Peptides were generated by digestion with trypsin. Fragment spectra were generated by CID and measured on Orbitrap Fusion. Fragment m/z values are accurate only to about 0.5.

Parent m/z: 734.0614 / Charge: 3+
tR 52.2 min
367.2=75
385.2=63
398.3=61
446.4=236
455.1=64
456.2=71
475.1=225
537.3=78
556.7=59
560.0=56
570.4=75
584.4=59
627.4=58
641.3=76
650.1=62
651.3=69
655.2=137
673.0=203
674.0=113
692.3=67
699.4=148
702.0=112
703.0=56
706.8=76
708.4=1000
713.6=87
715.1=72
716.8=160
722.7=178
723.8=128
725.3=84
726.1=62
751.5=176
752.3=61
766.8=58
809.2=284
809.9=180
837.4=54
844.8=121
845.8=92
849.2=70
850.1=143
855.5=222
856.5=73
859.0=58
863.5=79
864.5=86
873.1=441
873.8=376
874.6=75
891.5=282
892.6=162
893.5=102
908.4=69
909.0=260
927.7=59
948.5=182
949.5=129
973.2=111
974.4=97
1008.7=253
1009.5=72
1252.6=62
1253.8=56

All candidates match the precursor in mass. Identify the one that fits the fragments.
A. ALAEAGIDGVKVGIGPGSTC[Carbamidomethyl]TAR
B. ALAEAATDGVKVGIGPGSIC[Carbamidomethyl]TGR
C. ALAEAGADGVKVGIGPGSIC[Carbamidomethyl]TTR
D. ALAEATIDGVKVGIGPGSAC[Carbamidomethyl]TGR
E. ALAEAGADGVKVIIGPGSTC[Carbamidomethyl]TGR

It's C: ALAEAGADGVKVGIGPGSIC[Carbamidomethyl]TTR.

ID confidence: almost certain
Interpreted peaks: 537.3 (y4), 891.5 (y8), 446.4 (y8^2), 948.5 (y9), 475.1 (y9^2), 560.0 (y11^2), 751.5 (y15^2), 809.2 (y16^2), 844.8 (y17^2), 873.1 (y18^2), 973.2 (y20^2), 1008.7 (y21^2), 385.2 (b4), 456.2 (b5), 584.4 (b7), 699.4 (b8), 855.5 (b10), 570.4 (b13^2), 1252.6 (b14), 367.2 (b4-H2O), 837.4 (b10-H2O), 856.5 (b10 M+1), 892.6 (y8 M+1), 949.5 (y9 M+1), 1253.8 (b14 M+1)